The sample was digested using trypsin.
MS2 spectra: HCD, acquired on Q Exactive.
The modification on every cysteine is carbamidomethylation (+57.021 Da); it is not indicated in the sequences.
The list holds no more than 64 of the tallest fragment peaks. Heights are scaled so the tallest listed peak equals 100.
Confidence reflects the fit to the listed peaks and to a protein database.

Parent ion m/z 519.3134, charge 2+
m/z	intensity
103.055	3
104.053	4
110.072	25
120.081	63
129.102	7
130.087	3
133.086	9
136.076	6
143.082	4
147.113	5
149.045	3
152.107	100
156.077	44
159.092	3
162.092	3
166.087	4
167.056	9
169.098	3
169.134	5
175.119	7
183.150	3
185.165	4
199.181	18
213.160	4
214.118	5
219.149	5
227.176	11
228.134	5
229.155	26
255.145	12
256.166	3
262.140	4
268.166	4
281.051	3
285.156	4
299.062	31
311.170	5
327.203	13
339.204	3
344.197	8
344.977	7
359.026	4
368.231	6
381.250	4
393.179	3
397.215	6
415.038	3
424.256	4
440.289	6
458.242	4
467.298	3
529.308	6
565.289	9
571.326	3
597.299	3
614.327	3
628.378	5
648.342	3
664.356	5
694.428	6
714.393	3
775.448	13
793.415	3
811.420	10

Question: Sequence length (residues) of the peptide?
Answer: The peptide is 8 residues long.

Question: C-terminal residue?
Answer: Histidine (H).

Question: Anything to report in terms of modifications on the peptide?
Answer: Yes. Modification(s): crotonylation on K2.

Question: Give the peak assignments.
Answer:
156.08,y1 +H
255.15,y2 +V
368.23,y3 +L
467.30,y4 +V
694.43,y6 +NL
344.20,b2 +FK(+68.03)
458.24,b3 +N
571.33,b4 +L
339.20,y6-NH3 2+
327.20,NLV internal
424.26,K(+68.03)NL internal
440.29,NLVL internal
110.07,immonium H
120.08,immonium F

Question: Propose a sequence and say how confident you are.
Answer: FK(+68.03)NLVLVH, 90%

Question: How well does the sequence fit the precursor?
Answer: Theoretical m/z 519.3108; mass error +5.1 ppm.

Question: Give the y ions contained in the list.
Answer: y1, y2, y3, y4 and y6.

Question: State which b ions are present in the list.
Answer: b2, b3 and b4.

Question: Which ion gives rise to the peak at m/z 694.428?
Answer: m/z 694.428 is assigned as y6, that is, the last 6 residues (NLVLVH), charge 1+.